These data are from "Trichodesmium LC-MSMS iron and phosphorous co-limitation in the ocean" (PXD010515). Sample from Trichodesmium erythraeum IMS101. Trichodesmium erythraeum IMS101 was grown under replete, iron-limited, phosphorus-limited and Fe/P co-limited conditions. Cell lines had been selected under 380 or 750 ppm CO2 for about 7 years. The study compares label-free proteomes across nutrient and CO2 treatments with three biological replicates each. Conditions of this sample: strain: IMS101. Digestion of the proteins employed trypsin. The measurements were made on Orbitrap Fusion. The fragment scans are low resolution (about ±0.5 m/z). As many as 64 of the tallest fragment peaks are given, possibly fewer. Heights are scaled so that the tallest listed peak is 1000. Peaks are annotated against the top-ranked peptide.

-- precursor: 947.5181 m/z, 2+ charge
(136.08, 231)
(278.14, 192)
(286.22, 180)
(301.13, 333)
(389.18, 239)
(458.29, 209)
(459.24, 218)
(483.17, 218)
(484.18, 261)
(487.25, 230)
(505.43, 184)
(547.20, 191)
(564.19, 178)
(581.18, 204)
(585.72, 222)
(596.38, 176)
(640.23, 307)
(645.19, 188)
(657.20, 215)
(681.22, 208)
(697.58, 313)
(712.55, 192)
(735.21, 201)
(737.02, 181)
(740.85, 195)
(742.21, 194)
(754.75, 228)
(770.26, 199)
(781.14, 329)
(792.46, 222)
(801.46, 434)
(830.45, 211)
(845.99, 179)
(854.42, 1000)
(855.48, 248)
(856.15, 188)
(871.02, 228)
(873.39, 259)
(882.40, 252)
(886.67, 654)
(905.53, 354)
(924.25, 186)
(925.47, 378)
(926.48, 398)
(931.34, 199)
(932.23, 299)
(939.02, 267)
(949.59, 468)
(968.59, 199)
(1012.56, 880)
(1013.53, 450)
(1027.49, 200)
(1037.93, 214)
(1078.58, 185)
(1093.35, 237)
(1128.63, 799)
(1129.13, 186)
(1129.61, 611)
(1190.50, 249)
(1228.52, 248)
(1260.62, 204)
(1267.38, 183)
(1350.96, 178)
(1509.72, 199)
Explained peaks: 458.29 [y8++] | 1012.56 [y9] | 301.13 [b2] | 882.40 [b7] | 483.17 [b4-NH3] | 596.38 [b5-NH3 or y5-NH3] | 854.42 [y15++ or a7] | 1013.53 [y9 M+1]
Leading candidate: WNAQILRPSNTPEIVR
Estimated confidence: probable, 90%
Modifications: none
Formula: C84H136N26O24
Calculated monoisotopic mass: 1893.0221 Da
Mass error: -0.2 ppm
Matched intensity: 19%
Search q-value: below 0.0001
Protein's organism: Trichodesmium erythraeum
Neutral mass: 1893.022 Da
Order taken from the database: W1-N2, A3-R7, S9-R16